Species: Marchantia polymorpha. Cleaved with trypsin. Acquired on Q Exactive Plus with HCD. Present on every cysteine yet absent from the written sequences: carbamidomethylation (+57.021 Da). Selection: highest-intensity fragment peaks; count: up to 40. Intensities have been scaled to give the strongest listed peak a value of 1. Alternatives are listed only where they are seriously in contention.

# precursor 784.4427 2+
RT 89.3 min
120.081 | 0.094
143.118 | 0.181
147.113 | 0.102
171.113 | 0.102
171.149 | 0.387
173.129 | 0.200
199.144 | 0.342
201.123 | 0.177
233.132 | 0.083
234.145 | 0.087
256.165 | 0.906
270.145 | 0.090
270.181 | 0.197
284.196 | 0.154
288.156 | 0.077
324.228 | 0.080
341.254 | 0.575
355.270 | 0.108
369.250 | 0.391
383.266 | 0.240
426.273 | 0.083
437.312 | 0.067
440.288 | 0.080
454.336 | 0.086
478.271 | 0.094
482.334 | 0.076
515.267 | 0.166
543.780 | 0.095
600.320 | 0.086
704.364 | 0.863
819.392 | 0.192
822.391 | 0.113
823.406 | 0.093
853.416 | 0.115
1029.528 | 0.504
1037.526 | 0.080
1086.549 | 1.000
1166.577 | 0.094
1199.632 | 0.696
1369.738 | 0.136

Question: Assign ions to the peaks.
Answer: 147.113 y1 | 234.145 y2 | 478.271 y4 | 704.364 y6 | 819.392 y7 | 1029.528 y9 | 515.267 y9++ | 1086.549 y10 | 543.780 y10++ | 1199.632 y11 | 600.320 y11++ | 1369.738 y13 | 199.144 b2 | 256.165 b3 | 369.250 b4 | 482.334 b5 | 171.149 a2 | 341.254 a4 | 454.336 a5 | 143.118 internal GI-CO | 171.113 internal GI | 173.129 internal LS-CO | 201.123 internal LS | 270.181 internal VGI | 284.196 internal GIL | 383.266 internal VGIL

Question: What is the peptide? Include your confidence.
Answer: VVGILGPIDPEMLSK, probability 99%